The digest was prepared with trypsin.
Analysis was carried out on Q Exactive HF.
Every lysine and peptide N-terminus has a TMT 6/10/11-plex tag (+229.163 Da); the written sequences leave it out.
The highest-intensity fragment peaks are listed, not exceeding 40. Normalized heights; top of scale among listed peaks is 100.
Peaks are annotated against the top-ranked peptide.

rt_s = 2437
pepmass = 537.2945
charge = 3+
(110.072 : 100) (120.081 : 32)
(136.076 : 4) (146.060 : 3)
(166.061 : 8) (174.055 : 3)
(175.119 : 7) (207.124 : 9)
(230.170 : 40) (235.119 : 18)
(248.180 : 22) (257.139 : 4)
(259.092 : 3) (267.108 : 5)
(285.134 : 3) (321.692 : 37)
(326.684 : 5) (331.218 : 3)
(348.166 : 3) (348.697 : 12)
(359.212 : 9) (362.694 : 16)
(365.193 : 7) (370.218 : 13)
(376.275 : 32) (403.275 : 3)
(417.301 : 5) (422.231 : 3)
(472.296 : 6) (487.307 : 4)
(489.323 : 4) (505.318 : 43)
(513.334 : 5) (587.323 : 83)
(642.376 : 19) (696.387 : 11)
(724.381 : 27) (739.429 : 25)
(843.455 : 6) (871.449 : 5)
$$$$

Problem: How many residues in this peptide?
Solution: The peptide is 9 residues long.

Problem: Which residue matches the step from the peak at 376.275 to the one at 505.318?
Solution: gap=129.043; residue=glutamate (E); residue mass=129.043

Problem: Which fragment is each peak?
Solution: y1 = 376.275, y2 = 505.318, y3 = 642.376, y3++ = 321.692, y4 = 739.429, y4++ = 370.218, b1 = 359.212, b2 = 472.296, b3 = 587.323, b4 = 724.381, b4++ = 362.694, b5 = 871.449, y2-H2O = 487.307, a1 = 331.218, a4 = 696.387, a5 = 843.455, PH-CO internal = 207.124, PH internal = 235.119, HF-CO internal = 257.139, HE internal = 267.108, HF internal = 285.134, imm(H) = 110.072, imm(F) = 120.081, whole tag = 230.170

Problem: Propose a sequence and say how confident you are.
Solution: ELDHFPHEK
Certainty: 99%

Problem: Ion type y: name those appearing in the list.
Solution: y1, y2, y3 and y4.

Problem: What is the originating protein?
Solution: Ferrochelatase (FECH, F6SY68), residues 172 to 180.

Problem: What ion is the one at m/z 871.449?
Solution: You are looking at b5 at m/z 871.449, which corresponds to the first 5 residues (ELDHF), charge 1+.